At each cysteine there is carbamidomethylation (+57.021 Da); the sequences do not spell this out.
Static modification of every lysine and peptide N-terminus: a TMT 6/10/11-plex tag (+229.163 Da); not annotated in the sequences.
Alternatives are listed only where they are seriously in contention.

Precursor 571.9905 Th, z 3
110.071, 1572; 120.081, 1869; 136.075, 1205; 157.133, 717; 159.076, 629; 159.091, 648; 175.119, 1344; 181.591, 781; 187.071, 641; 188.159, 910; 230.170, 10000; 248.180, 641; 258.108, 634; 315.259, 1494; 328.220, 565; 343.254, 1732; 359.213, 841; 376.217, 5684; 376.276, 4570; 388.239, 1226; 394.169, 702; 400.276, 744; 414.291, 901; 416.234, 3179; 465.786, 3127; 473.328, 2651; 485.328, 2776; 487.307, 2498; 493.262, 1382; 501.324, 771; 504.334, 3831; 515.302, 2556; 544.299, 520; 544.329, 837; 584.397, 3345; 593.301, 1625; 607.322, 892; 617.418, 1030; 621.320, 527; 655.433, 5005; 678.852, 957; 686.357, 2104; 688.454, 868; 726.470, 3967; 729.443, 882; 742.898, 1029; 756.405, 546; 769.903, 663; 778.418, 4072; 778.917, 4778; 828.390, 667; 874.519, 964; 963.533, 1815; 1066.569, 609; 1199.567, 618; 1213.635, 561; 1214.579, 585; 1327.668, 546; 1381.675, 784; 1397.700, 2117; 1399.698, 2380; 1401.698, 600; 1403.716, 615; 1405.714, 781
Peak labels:
ion	m/z
y1	376.276
y2	473.328
y5	729.443
y8	1066.569
y9	1213.635
y9 2+	607.322
y11 2+	686.357
b1	343.254
b2	400.276
b3	501.324
a1	315.259
imm F	120.081
whole tag	230.170
Likeliest peptide: LGTFSLDAANPK with a sodium ion in place of a proton (+21.982 Da); the site is not settled, probability 0.90

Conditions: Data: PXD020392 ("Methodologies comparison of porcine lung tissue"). Sample origin: Sus scrofa domesticus. The sample: material: lung tissue; tmt mix: control and hydrogen sulfide inhalation lung samples; fraction: fraction 4. Digestion was done with trypsin. Fragmentation by HCD; spectra measured on Orbitrap Fusion Lumos.